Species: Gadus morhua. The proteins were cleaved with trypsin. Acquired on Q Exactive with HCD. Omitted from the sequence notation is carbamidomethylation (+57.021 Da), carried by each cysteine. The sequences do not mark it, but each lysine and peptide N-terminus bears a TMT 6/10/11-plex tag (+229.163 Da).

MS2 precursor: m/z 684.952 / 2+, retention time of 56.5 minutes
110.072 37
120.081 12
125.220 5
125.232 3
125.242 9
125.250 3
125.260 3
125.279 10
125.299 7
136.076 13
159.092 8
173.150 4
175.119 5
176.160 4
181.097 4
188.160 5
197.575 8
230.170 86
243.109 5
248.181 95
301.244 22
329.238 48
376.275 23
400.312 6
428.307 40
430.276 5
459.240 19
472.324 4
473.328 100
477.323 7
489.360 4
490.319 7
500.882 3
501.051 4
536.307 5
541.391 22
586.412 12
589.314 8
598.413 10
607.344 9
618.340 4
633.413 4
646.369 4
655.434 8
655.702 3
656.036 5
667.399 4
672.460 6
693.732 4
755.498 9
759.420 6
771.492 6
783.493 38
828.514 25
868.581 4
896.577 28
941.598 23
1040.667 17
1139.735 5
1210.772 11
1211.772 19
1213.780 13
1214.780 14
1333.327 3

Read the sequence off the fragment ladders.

Since the precursor at m/z 684.952 has charge 2+, its neutral mass is 1367.889 Da.

The y-ion series, read from the C-terminus, with a start of 19.018 (water plus a proton):
y1 376.275: +357.257 = K(+229.16)
y2 473.328: +97.053 = P
y3 586.412: +113.084 = L/I
y5 771.492: +185.080 = a mass that would fit A + N, or G + Q
y6 828.514: +57.022 = G
y7 941.598: +113.084 = L/I
y8 1040.667: +99.069 = V
Gap from the last y ion to MH+: 328.23 = V with the terminal +229.16

b ladder (N-terminus first), start = proton (1.007):
b1 329.238: +328.231 = V with the terminal +229.16
b2 428.307: +99.069 = V
b3 541.391: +113.084 = L/I
b4 598.413: +57.022 = G
b5 655.434: +57.021 = G
b6 783.493: +128.059 = Q
b7 896.577: +113.084 = L/I
MH+ - H2O - last b ion: 454.31 = a mass that would fit K(+229.16) + P

The matched sequence, VVLGGQLPK, has a theoretical mass of 1367.891 Da. The masses do not tell L from I, so that choice is not read from the ladders.

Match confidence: 0.99
Peak labels:
- 230.170: cleaved tag
- 243.109: int(GGQ)
- 301.244: a1
- 329.238: b1
- 376.275: y1
- 400.312: a2
- 428.307: b2
- 473.328: y2
- 541.391: b3
- 586.412: y3
- 598.413: b4
- 655.434: b5
- 755.498: a6
- 771.492: y5
- 783.493: b6
- 828.514: y6
- 868.581: a7
- 896.577: b7
- 941.598: y7
- 1040.667: y8